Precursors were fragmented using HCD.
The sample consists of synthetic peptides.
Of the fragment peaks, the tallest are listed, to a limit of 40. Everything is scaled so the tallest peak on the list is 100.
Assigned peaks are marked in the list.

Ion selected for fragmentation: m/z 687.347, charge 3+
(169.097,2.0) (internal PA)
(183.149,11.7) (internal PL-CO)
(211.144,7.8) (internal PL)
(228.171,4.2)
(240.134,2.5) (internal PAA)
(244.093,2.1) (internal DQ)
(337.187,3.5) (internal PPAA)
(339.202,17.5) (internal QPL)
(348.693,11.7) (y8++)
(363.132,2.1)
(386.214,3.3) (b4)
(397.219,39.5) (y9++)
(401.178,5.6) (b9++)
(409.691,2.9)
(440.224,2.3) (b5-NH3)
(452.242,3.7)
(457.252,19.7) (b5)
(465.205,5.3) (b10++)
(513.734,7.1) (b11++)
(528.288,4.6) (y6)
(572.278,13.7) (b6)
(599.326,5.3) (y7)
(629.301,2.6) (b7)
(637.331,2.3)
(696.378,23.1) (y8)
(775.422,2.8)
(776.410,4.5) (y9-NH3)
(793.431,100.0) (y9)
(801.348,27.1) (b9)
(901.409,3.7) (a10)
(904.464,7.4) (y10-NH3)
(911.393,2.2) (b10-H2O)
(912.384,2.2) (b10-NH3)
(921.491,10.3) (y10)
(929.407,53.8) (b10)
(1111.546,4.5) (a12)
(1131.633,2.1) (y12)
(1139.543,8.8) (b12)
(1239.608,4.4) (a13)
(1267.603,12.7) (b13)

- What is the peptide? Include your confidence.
  RSAAADGGDQPLQPPAAPGAGR
Confidence: very strong

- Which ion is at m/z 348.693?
  For m/z 348.693, the assignment is y8++: the last 8 residues (PAAPGAGR), charge 2+.

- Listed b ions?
  b4, b5, b6, b7, b9, b10, b11, b12 and b13.